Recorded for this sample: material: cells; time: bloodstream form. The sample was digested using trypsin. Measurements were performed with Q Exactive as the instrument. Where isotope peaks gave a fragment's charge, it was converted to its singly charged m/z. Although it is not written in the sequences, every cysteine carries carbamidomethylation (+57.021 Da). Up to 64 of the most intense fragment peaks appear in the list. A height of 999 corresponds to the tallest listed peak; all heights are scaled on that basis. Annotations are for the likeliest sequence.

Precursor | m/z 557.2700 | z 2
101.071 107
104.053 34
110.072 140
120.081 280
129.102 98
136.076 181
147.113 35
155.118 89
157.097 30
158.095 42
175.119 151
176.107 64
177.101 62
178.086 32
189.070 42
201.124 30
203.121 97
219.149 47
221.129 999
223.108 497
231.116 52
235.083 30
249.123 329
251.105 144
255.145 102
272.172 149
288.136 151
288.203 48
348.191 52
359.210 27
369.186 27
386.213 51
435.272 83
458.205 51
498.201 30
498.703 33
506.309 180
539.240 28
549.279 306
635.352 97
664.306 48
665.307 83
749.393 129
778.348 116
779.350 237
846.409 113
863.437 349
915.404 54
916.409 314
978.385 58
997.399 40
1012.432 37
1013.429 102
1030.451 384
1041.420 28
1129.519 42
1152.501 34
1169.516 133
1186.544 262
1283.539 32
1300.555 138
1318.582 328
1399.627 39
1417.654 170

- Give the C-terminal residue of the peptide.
  That is arginine (R).

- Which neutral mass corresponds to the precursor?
  Mass (neutral) 1112.525 Da, computed as (m/z − 1.00728) × 2.

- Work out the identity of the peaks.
  223.108 (a2); 863.437 (y7); 120.081 (imm F); 136.076 (imm Y); 506.309 (y4); 175.119 (y1); 251.105 (b2); 749.393 (y6); 846.409 (y7-NH3); 635.352 (y5); 435.272 (y3); 288.203 (y2)

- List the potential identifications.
  SYNNEAFLR (confident)